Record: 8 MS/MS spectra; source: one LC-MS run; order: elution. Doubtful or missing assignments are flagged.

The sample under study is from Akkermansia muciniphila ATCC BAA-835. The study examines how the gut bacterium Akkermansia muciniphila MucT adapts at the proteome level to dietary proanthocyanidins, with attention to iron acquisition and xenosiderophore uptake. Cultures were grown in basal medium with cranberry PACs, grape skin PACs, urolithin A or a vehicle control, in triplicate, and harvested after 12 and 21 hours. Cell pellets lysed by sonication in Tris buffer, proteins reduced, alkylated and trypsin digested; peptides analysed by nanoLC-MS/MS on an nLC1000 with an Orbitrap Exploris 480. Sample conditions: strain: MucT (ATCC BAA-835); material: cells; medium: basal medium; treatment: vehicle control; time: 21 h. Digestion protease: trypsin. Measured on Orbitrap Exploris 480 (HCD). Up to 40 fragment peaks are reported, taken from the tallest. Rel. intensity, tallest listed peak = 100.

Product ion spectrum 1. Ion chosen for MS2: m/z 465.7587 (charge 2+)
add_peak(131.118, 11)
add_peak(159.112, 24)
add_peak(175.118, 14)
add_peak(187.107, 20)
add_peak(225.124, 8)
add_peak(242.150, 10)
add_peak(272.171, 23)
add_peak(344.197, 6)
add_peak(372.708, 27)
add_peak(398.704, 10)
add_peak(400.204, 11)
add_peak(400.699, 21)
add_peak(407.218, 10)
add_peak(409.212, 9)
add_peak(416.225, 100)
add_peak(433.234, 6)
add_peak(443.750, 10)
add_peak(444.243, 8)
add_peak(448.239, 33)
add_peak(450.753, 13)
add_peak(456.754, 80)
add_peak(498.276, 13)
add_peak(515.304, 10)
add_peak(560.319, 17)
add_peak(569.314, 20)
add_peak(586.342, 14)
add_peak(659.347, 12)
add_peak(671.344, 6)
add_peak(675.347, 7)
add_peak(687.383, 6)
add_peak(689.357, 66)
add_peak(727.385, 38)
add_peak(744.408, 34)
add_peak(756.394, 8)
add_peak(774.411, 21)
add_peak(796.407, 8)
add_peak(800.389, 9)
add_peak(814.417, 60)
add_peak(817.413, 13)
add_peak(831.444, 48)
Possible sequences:
- VSGTASRPR (0.99)
Explained peaks:
a2	159.112
y1	175.118
b2	187.107
y2	272.171
y6(2+)	344.197
y7(2+)	372.708
y8-H2O(2+)	407.218
y8(2+)	416.225
prec-H2O(2+)	456.754
y4-NH3	498.276
y4	515.304
y5-NH3	569.314
y5	586.342
b7	659.347
y6	687.383
y7-NH3	727.385
y7	744.408
b8	756.394
y8-NH3	814.417
y8	831.444

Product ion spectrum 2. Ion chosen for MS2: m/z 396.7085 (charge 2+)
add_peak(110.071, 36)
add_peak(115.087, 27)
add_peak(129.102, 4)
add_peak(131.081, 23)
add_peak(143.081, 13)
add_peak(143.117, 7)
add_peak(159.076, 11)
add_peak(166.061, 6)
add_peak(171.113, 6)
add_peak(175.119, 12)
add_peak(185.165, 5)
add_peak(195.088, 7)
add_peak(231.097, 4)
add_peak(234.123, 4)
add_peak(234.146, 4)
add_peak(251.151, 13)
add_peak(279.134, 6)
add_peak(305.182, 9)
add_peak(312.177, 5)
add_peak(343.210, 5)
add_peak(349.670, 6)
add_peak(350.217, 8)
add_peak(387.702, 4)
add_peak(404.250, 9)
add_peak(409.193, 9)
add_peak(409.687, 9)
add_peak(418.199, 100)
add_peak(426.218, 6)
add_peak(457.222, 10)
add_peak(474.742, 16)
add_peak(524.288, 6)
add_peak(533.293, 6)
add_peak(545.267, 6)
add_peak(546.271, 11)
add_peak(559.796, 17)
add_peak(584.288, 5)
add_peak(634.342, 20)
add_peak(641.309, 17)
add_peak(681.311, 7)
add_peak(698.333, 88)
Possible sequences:
- SATEVASK (0.99)
Explained peaks:
y1-H2O	129.102
a2	131.081
b2	159.076
y2	234.146
y3	305.182
prec-H2O(2+)	387.702
y4	404.250
y5	533.293
y6	634.342

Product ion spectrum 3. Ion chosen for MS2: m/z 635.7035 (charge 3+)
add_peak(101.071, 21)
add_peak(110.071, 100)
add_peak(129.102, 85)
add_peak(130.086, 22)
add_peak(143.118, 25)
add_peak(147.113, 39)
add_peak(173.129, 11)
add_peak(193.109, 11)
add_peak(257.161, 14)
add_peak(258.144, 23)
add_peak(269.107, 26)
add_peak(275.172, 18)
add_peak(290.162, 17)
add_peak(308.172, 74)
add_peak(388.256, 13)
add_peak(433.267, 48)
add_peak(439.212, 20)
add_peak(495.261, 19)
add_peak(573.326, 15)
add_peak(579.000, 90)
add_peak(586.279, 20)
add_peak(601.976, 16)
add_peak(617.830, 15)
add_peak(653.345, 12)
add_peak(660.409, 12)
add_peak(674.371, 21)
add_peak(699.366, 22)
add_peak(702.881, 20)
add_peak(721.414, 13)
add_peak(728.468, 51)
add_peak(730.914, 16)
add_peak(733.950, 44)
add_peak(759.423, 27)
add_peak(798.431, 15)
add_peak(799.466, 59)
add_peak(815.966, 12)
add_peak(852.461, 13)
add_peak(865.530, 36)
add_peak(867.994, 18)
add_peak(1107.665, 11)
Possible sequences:
- AVHMFLVNKHGAVLLQK (0.99)
Explained peaks:
Q immonium	101.071
H immonium	110.071
y1-H2O	129.102
y1-NH3	130.086
a2	143.118
y1	147.113
y2-H2O	257.161
y2-NH3	258.144
HM internal	269.107
y2	275.172
b3-H2O	290.162
b3	308.172
y3	388.256
y8(2+)	433.267
b4	439.212
y15(3+)	579.000
b5	586.279
b11(2+)	617.830
b12(2+)	653.345
y12(2+)	660.409
b6	699.366
b13(2+)	702.881
y7	728.468
y13(2+)	733.950
b14(2+)	759.423
b7	798.431
y14(2+)	799.466
b15(2+)	815.966
y8	865.530
y15(2+)	867.994
y10	1107.665

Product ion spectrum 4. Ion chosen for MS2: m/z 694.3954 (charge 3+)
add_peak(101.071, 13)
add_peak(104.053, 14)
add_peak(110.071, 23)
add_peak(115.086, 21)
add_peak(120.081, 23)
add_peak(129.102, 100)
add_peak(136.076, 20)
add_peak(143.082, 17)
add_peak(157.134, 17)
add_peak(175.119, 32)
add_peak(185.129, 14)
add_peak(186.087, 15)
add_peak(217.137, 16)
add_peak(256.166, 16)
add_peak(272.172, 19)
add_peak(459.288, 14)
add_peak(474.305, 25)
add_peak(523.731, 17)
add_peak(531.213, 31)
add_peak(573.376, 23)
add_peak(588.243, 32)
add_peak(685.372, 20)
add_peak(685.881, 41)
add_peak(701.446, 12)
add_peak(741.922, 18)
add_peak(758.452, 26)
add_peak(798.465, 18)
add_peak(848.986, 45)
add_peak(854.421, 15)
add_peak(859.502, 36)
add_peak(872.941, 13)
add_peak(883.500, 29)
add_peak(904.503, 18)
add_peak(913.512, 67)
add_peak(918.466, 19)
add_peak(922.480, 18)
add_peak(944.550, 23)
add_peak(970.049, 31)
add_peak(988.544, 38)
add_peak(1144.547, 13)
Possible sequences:
- AALETLRQPLETGQVVISR (0.99)
Explained peaks:
Q immonium	101.071
a2	115.086
b2	143.082
AL-CO internal	157.134
y1	175.119
AL internal	185.129
GQ internal	186.087
b3	256.166
y4	474.305
y5	573.376
y13(2+)	741.922
y7	758.452
y14(2+)	798.465
y15(2+)	848.986
y8	859.502
b8	883.500
y16-H2O(2+)	904.503
y16(2+)	913.512
y17(2+)	970.049
y9	988.544

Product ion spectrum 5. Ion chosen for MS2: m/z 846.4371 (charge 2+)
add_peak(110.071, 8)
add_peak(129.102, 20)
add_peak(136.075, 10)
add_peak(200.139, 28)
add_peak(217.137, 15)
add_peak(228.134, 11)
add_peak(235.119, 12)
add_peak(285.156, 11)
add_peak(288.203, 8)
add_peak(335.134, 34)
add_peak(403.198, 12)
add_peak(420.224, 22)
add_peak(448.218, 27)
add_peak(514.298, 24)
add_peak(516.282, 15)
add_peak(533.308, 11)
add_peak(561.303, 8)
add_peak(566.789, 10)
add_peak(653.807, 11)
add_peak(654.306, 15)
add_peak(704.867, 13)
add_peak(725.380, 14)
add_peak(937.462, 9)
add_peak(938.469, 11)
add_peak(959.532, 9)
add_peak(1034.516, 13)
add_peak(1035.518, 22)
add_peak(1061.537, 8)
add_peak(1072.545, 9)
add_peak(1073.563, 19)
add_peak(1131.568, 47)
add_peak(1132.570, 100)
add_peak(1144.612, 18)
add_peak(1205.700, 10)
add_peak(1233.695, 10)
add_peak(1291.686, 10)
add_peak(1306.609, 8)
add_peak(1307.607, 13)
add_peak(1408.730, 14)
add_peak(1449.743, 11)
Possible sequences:
- YGNLIPPPGSFKTDSV (0.90)
Explained peaks:
Y immonium	136.075
GNL internal	285.156
b3	335.134
a4	420.224
b4	448.218
a5	533.308
b5	561.303
y9	937.462
y10	1034.516
y11	1131.568

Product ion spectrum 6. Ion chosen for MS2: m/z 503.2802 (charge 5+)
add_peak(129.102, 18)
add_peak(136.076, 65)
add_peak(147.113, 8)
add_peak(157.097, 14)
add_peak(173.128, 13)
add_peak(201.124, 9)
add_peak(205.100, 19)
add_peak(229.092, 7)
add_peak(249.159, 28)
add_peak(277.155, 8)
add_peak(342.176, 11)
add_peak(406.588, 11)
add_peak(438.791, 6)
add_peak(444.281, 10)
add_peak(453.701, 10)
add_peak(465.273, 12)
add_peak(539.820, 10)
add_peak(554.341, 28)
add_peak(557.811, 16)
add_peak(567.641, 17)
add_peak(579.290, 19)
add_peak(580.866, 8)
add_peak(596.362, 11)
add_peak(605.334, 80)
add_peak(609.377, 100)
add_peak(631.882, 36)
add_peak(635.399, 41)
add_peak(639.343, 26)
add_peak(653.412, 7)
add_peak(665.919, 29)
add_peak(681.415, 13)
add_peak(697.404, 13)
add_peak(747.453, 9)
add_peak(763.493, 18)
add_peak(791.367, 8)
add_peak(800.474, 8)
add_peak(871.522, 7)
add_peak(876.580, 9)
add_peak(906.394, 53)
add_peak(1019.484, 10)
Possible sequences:
- SFRTSPDDIYLGGNLIKPLHLR (0.90)
Explained peaks:
Y immonium	136.076
GGN internal	229.092
IY-CO internal	249.159
IY internal	277.155
LGGN internal	342.176
y11(3+)	406.588
y7(2+)	438.791
y12(3+)	444.281
b8(2+)	453.701
b5	579.290
y10(2+)	580.866
y11(2+)	609.377
y5	635.399
y12(2+)	665.919
y13(2+)	747.453
y6	763.493
b7	791.367
y7	876.580
b8	906.394
b9	1019.484

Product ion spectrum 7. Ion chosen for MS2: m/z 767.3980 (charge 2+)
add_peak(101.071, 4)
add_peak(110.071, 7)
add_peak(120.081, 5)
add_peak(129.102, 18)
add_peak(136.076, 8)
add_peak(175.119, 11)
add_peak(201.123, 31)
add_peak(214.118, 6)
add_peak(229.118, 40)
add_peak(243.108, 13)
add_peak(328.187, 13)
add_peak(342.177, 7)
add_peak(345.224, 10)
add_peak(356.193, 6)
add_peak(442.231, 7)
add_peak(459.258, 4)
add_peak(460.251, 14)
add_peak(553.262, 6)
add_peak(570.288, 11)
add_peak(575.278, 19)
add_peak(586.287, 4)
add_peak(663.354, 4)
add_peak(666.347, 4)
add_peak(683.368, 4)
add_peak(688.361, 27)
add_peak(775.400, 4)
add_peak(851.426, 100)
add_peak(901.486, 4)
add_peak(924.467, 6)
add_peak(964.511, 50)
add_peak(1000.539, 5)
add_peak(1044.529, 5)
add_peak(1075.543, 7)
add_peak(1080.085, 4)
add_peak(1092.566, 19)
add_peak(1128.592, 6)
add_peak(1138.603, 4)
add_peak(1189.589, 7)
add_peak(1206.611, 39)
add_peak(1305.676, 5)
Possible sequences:
- DLVNQIYIDDAVR (0.99)
Explained peaks:
Q immonium	101.071
Y immonium	136.076
y1	175.119
a2	201.123
VN internal	214.118
b2	229.118
NQ internal	243.108
b3	328.187
VNQ internal	342.177
y3	345.224
NQI internal	356.193
b4	442.231
y4	460.251
b5-NH3	553.262
b5	570.288
y5	575.278
b6-NH3	666.347
b6	683.368
y6	688.361
y7	851.426
y8	964.511
y9-NH3	1075.543
y9	1092.566
y10	1206.611
y11	1305.676

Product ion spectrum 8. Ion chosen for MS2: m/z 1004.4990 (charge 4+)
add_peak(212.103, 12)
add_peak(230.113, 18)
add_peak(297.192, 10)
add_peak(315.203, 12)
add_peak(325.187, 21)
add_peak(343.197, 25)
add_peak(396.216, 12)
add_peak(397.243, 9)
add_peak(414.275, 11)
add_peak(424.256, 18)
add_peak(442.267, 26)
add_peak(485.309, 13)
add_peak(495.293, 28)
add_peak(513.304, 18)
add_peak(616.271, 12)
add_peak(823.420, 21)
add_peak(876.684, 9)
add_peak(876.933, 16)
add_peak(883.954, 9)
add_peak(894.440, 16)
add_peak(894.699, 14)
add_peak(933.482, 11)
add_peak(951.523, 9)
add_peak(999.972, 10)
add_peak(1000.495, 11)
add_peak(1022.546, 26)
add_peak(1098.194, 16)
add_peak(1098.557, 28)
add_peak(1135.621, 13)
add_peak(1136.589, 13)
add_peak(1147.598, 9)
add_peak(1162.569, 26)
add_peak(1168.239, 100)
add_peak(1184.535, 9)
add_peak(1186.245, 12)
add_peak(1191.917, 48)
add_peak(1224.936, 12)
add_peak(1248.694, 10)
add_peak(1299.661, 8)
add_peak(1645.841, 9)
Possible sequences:
- AGTLVAPNGWSPEHGPREDGVMHDQQLIAELFSNTIK (0.30)
- AGTLVAPNGWSPEHGPREDGVMHDQQIIAELFSNTIK (0.30)
- another sequence or form (0.40)
Explained peaks (top candidate):
b3-H2O	212.103
b3	230.113
a4	315.203
b4-H2O	325.187
b4	343.197
a5	414.275
b5-H2O	424.256
b5	442.267
a6	485.309
b6-H2O	495.293
b6	513.304
y8	951.523
y9	1022.546
y10	1135.621
y31(3+)	1168.239
y32(3+)	1191.917
y33(3+)	1224.936
y23(2+)	1299.661